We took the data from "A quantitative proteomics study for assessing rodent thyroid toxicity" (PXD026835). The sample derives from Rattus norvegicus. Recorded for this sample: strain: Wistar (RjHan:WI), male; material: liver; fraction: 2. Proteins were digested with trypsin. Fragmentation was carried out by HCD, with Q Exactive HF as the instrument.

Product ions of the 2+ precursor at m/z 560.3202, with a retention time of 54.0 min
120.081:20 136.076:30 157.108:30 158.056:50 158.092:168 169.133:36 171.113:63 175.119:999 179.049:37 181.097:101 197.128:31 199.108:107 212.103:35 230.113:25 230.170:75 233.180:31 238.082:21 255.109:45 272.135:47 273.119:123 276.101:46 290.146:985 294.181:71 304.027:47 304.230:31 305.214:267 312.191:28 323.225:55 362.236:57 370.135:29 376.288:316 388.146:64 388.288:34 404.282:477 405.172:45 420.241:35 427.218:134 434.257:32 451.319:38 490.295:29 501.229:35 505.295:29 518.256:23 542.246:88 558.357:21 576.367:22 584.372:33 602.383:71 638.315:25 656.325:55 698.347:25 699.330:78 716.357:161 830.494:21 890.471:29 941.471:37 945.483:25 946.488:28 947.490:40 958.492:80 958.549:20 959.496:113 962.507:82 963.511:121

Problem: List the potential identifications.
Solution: (+304.21)-VPTLDDR
Confidence: 0.99

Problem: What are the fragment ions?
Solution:
- 157.108: y1-H2O
- 158.092: y1-NH3
- 171.113: int. PT-CO
- 175.119: y1
- 181.097: int. PT-H2O
- 199.108: int. PT
- 272.135: y2-H2O
- 273.119: y2-NH3
- 290.146: y2
- 294.181: int. PTL-H2O
- 305.214: intact tag
- 312.191: int. PTL
- 376.288: a1
- 388.146: y3-NH3
- 404.282: b1
- 405.172: y3
- 427.218: int. PTLD
- 501.229: y4-NH3
- 518.256: y4
- 542.246: int. PTLDD
- 584.372: b3-H2O
- 602.383: b3
- 698.347: y6-H2O
- 699.330: y6-NH3
- 716.357: y6
- 830.494: b5

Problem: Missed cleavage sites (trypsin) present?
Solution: Zero missed sites.

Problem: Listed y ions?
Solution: y1, y2, y3, y4 and y6.

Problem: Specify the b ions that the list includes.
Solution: b1, b3 and b5.